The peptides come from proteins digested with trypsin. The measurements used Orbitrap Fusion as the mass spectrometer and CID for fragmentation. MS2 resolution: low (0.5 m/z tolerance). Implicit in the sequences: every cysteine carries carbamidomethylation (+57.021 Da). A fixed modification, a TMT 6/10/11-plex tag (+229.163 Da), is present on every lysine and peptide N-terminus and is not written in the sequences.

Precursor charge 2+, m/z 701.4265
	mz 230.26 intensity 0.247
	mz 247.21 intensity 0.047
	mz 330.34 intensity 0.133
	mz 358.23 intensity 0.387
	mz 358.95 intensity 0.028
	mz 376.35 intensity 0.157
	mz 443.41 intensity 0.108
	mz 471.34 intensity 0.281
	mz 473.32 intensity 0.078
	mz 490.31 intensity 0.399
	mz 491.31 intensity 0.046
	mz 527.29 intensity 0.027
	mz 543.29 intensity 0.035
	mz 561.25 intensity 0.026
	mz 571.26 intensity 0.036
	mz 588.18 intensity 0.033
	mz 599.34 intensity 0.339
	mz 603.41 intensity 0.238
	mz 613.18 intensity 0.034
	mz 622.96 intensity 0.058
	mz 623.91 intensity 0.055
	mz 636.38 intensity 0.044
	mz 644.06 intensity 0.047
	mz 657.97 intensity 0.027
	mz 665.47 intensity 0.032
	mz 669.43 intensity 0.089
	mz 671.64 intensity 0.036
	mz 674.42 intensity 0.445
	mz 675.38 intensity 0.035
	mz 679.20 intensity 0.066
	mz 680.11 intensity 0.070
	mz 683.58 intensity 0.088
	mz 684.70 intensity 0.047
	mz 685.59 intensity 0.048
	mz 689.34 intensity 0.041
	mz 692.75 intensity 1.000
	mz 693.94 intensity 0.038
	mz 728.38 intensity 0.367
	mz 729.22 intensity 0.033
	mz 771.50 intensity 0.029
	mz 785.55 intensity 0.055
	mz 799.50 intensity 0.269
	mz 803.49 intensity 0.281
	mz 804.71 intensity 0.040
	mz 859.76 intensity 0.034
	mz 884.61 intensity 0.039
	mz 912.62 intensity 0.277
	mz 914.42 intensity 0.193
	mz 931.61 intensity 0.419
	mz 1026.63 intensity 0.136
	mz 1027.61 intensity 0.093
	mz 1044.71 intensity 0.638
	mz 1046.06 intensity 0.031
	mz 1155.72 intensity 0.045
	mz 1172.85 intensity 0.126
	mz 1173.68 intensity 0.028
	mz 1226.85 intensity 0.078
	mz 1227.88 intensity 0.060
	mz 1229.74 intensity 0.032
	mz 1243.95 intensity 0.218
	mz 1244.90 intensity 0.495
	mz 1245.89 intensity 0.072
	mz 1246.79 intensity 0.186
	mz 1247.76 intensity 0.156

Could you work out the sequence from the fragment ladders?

Precursor (2+) at m/z 701.4265: neutral mass 1400.838 Da.

y-ion ladder, read starting at the C-terminus, from H2O plus a proton (19.018):
y1 376.35: +357.33 = K(+229.16)
y2 490.31: +113.96 = N
y3 603.41: +113.10 = L/I
y4 674.42: +71.01 = A
y5 803.49: +129.07 = E
y6 931.61: +128.12 = Q
y7 1044.71: +113.10 = L/I
From the last y ion to the intact peptide (MH+): 357.14 = Q with the terminal +229.16

Stepping through the b ions from the N-terminus, beginning from a proton (1.007):
b1 358.23: +357.22 = Q with the terminal +229.16
b2 471.34: +113.11 = L/I
b3 599.34: +128.00 = Q
b4 728.38: +129.04 = E
b5 799.50: +71.12 = A
b6 912.62: +113.12 = L/I
b7 1026.63: +114.01 = N
Gap from the last b ion to MH+ - H2O: 357.21 = K(+229.16)

QIQEAINK, calculated mass 1400.839 Da, is the peptide that was matched. The masses do not tell L from I, so that choice is not read from the ladders.

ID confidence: 99%
What each peak is: y1 (376.35); y2 (490.31); y3 (603.41); y4 (674.42); y5 (803.49); y6 (931.61); y7 (1044.71); b1 (358.23); b2 (471.34); b3 (599.34); b4 (728.38); b5 (799.50); b6 (912.62); b7 (1026.63); y2-NH3 (473.32); y5-H2O (785.55); a1 (330.34); a2 (443.41); a5 (771.50); a6 (884.61); precursor-H2O++ (692.75); y2 isotope (491.31); y4 isotope (675.38); b4 isotope (729.22)